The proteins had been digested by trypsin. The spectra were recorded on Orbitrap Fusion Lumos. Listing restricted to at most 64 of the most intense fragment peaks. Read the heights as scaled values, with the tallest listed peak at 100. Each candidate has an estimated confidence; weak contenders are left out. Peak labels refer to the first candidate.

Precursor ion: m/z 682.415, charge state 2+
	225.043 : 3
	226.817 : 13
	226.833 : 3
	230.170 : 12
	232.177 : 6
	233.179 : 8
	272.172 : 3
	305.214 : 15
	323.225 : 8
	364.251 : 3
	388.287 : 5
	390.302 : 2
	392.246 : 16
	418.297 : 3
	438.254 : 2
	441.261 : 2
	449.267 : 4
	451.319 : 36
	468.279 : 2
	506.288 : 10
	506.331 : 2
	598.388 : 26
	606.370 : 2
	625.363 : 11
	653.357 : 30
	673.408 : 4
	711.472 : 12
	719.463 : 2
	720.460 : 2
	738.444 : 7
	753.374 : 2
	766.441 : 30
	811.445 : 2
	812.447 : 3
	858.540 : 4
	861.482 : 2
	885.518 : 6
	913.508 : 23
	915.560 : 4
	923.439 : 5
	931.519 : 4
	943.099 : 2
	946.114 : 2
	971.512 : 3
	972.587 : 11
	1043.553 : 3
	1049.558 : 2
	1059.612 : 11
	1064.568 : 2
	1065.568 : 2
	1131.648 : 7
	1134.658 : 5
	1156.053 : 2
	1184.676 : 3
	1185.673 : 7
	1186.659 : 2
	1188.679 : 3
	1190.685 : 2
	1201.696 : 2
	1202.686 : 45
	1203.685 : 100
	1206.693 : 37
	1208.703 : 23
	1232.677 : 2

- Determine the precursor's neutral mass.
  M = (m/z − 1.00728) × 2 = 1362.815 Da.

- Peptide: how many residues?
  A total of 7 residues.

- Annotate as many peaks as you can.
  451.319 y1, 598.388 y2, 711.472 y3, 858.540 y4, 915.560 y5, 972.587 y6, 392.246 b1, 449.267 b2, 506.288 b3, 653.357 b4, 766.441 b5, 913.508 b6, 364.251 a1, 625.363 a4, 738.444 a5, 885.518 a6, 673.408 parent-18^2, 305.214 whole tag

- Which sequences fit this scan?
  {"[+304.2071]-SGGFLFK[+304.2071]": "99%"}

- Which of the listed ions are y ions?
  y1, y2, y3, y4, y5 and y6.

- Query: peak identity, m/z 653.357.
  Identity of m/z 653.357: b4 - the first 4 residues (SGGF), charge 1+.

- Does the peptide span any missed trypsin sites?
  Count: 0.